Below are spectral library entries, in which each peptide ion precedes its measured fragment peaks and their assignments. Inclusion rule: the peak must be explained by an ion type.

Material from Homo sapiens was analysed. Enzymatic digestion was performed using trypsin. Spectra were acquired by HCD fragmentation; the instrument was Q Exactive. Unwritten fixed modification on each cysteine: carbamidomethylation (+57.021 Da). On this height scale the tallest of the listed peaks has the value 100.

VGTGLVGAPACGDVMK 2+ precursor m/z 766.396
129.104 34 a2
130.087 9 y1-17
147.115 16 y1
157.099 7 b2
198.089 7 GTG-18 internal
216.101 7 GTG internal
240.139 7 b3-18
258.150 6 b3
272.167 10 TGL internal
297.159 11 b4-18
315.172 12 b4
400.263 26 a5
410.244 21 b5-18
428.254 30 b5
439.209 8 y8(2+)
499.329 9 a6
509.309 10 b6-18
527.327 6 b6
549.280 8 y5
637.376 9 b8-18
709.319 12 y6
757.381 12 parent-18(2+)
757.890 15 parent-17(2+)
859.388 15 y8-18
877.398 97 y8
948.430 18 y9
1005.464 100 y10
1104.536 51 y11
1217.606 8 y12
Match probability: 0.99